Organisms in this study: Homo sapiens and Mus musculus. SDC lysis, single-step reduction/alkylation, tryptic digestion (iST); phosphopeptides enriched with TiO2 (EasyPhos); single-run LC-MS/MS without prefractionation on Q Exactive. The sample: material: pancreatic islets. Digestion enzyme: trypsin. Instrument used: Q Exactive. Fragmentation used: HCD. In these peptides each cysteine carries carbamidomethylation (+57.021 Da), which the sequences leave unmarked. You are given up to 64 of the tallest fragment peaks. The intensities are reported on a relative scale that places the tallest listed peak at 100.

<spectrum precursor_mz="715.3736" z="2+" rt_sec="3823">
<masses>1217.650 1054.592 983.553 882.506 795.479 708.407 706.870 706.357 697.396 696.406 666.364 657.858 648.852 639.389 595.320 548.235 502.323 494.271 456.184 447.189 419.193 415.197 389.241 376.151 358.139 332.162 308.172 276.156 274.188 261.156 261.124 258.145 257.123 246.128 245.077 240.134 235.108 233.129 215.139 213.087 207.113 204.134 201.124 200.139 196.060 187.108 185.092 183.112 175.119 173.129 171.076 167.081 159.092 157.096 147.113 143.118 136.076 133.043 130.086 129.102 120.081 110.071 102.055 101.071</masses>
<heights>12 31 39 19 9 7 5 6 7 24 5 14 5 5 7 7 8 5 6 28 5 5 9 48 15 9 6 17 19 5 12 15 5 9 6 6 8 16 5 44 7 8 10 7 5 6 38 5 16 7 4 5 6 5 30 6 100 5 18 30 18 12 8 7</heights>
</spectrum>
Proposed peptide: DPYATSVGHLIEK
Certainty: very high
Modified residues: none
Formula: C64H100N16O21
Intensity explained: 75%
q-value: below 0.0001
Residues the ladder does not order: none
Identified fragments:
- 136.076: Imm-Y
- 376.151: b3+
- 213.087: b2+
- 983.553: y9+
- 185.092: a2+
- 1054.592: y10+
- 129.102: y1-H2O+
- 147.113: y1+
- 447.189: b4+
- 696.406: y6+
- 882.506: y8+
- 130.086: y1-NH3+
- 276.156: y2+
- 233.129: int(PY-CO)
- 258.145: y2-H2O+
- 358.139: b3-H2O+
- 657.858: y12++
- 110.071: Imm-H
- 1217.650: y11+
- 261.124: int(PY)
- 795.479: y7+
- 332.162: int(PYA)
- 389.241: y3+
- 502.323: y4+
- 102.055: Imm-E
- 235.108: int(YA)
- 207.113: int(YA-CO)
- 548.235: b5+
- 308.172: int(GHL)
- 187.108: int(SV)
- 648.852: y12-H2O++
- 157.096: int(VG)
- 639.389: y5+
- 419.193: a4+